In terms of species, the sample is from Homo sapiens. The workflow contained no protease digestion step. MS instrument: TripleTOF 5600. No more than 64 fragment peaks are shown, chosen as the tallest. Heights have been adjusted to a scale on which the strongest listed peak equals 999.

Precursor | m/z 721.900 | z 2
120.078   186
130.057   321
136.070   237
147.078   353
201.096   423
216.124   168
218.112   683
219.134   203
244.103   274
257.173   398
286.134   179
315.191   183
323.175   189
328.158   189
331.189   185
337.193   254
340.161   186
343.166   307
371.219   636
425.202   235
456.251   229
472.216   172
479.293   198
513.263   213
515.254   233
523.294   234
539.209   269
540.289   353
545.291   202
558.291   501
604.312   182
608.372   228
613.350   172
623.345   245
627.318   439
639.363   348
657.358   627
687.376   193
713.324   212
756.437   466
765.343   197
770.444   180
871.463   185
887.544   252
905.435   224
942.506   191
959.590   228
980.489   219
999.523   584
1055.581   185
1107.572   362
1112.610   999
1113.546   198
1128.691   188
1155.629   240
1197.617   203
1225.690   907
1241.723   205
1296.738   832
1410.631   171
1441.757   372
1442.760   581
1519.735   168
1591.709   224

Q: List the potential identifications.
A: GKEATAVVDQILAQ (very high, 99%)

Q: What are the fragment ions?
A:
147.078: y1
218.112: y2
343.166: int(VDQ)
456.251: int(VDQI)
540.289: b6-H2O
558.291: b6
613.350: b12++
639.363: b7-H2O
657.358: b7
687.376: y6
756.437: b8
871.463: b9
999.523: b10
1112.610: b11
1225.690: b12
1296.738: b13

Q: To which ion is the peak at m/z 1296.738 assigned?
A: The ion b13 accounts for m/z 1296.738: the first 13 residues (GKEATAVVDQILA), charge 1+.

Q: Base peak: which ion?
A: The annotation at m/z 1112.610 is b11, which stands for the first 11 residues (GKEATAVVDQI), charge 1+.